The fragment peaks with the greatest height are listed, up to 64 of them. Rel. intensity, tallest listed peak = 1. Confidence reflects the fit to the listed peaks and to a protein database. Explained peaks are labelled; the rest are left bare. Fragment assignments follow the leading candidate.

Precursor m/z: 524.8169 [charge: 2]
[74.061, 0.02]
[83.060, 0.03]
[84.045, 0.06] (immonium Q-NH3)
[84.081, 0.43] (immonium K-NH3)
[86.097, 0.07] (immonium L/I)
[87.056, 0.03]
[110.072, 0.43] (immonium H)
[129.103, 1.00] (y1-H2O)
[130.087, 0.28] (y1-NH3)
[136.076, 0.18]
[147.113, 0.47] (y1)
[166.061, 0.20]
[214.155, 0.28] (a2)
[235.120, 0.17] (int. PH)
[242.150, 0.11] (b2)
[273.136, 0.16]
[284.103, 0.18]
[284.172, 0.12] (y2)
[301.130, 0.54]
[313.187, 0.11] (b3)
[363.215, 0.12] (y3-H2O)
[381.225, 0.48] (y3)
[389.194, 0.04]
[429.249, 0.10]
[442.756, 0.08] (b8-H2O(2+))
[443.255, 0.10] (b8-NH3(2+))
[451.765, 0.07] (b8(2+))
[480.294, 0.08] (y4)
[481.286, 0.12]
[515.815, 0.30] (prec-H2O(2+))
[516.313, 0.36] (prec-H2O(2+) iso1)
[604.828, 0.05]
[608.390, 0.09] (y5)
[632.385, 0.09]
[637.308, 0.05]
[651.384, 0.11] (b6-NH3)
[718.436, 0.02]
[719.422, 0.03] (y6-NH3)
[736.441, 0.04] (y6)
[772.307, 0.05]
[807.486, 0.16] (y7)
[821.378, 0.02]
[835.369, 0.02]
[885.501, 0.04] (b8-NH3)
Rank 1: QLAQKVPHK
Reliability: 0.99
Monoisotopic mass: 1047.6189 Da; Share of listed intensity explained: 75%; Cleavages seen: 7 of 8; Species: Mus musculus; Residues the ladder does not order: Q1-L2

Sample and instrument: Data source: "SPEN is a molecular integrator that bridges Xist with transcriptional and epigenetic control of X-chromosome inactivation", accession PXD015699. Species of origin: Mus musculus. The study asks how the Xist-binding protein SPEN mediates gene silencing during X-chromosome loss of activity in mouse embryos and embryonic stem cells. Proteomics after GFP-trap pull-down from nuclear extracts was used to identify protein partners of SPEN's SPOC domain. The proteins had been digested by trypsin. Spectra from Q Exactive HF-X, fragmentation method HCD.